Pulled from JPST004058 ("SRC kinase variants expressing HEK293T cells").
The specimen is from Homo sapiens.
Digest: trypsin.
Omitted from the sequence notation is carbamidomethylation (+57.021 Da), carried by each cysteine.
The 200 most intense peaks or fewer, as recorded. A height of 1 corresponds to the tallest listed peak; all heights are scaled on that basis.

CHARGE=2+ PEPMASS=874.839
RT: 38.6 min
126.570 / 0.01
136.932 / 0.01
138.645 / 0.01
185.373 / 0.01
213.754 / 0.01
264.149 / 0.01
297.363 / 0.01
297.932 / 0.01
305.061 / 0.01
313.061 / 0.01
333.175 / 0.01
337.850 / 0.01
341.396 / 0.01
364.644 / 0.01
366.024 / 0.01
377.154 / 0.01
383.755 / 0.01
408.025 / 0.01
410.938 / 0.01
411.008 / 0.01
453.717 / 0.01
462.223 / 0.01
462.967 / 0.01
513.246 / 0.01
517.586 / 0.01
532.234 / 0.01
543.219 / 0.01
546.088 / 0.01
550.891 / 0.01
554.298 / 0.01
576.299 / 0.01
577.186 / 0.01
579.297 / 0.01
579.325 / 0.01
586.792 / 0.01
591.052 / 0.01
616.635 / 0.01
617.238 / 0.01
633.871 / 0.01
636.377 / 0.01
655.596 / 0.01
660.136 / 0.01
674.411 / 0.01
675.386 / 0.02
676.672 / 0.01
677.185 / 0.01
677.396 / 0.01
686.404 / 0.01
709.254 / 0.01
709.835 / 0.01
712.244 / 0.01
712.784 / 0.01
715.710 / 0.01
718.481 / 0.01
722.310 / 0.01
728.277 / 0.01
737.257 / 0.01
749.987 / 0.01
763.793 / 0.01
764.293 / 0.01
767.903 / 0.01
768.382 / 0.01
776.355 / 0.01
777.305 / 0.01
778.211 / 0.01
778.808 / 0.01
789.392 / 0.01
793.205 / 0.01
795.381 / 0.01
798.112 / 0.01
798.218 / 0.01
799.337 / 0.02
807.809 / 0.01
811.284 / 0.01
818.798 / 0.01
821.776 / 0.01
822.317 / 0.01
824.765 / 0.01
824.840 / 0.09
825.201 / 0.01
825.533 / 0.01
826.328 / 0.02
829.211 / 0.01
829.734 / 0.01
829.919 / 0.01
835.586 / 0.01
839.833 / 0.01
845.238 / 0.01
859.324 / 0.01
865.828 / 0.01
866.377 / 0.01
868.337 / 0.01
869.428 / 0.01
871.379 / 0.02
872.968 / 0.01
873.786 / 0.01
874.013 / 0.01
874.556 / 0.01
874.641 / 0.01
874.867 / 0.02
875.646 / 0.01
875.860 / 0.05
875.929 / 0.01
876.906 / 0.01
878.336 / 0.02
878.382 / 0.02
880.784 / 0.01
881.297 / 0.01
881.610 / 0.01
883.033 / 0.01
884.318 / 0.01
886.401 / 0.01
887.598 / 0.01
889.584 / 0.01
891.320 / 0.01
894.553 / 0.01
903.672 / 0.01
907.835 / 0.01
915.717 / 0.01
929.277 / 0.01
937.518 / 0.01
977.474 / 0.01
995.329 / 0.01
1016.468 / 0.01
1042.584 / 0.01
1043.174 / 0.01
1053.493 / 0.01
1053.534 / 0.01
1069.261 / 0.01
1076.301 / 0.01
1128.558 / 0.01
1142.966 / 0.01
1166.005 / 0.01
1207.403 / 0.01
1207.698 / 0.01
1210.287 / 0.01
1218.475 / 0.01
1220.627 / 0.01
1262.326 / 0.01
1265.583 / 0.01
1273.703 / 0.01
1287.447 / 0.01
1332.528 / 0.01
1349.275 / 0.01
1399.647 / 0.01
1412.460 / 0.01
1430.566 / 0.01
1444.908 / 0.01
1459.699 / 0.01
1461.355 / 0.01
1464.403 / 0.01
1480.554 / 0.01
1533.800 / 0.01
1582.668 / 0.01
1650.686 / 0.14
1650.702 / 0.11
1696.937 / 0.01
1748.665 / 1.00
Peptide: RMY[Phospho]S[Phospho]FDDVLEEGK [0.60]; else none of these [0.40]
Measured neutral mass: 1747.663 Da
Marked peaks:
- 333.175: y3+
- 462.223: y4+
- 789.392: y7+
- 845.238: b5+
- 865.828: parent-H2O++
- 886.401: y8-H2O+
- 1218.475: y10+
- 1287.447: b9+
- 1748.665: parent+